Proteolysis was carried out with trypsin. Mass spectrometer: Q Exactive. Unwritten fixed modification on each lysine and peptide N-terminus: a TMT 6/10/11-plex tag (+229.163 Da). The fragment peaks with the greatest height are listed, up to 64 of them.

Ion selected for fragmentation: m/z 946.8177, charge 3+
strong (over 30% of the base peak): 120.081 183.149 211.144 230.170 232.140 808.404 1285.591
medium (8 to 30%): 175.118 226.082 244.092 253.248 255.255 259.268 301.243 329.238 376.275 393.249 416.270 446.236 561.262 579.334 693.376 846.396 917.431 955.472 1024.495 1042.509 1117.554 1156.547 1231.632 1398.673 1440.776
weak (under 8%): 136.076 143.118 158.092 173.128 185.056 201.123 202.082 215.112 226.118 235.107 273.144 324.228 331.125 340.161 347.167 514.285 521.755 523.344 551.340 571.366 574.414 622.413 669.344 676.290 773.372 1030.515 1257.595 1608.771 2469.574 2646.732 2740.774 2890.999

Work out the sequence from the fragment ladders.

The uncharged mass of the precursor at m/z 946.8177 (3+) is 2837.431 Da.

y series, C-terminal end first, starting from the mass of water plus a proton (19.018):
y1 175.118: +156.100 = R
y2 232.140: +57.022 = G
y3 347.167: +115.027 = D
y4 446.236: +99.069 = V
y5 561.262: +115.026 = D
y6 676.290: +115.028 = D
y8 846.396: +170.106 = perhaps A + V, or G + L/I (order unknown)
y9 917.431: +71.035 = A
y10 1030.515: +113.084 = L/I
y11 1117.554: +87.039 = S
y? 1440.776: +323.222 = residues left unassigned
The gap from the last y ion to the whole peptide (MH+) is 1397.66, which corresponds to residues left unassigned

Here is the b series, read from the N-terminus and starting from a proton (1.007):
b1 329.238: +328.231 = V with the terminal +229.16
b2 416.270: +87.032 = S
b3 579.334: +163.064 = Y
b4 693.376: +114.042 = N
b5 808.404: +115.028 = D
b6 955.472: +147.068 = F
b7 1042.509: +87.037 = S
b8 1156.547: +114.038 = N
b9 1285.591: +129.044 = E
b10 1398.673: +113.082 = L/I

Combined: VSYNDFSNEL(323.222 Da)SLA(170.106 Da)DDVDGR. These steps give only the mass of each gap. Each L may be isoleucine.

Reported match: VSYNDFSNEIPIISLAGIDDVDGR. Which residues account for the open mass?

PII weighs 323.221, for the gap of 323.222.
GI weighs 170.106, for the gap of 170.106.
The whole peptide comes to 2837.429 Da, against 2837.431 measured.

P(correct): 0.99
Peak annotations: Imm-F (120.08), Imm-Y (136.08), y1-NH3 (158.09), int IS-CO (173.13), y1 (175.12), int IP-CO (183.15), int IS (201.12), int SN (202.08), int IP (211.14), y2-NH3 (215.11), int NE-H2O (226.08), whole tag (230.17), y2 (232.14), int FS (235.11), int NE (244.09), a1 (301.24), int IPI (324.23), b1 (329.24), int SNE (331.13), y3 (347.17), b2 (416.27), y4 (446.24), a3 (551.34), y5 (561.26), b3 (579.33), y6 (676.29), b4 (693.38), b5 (808.40), y8 (846.40), y9 (917.43), b6 (955.47), b7-H2O (1024.50), y10 (1030.52), b7 (1042.51), y11 (1117.55), b8 (1156.55), a9 (1257.60), b9 (1285.59), b10 (1398.67), y14 (1440.78)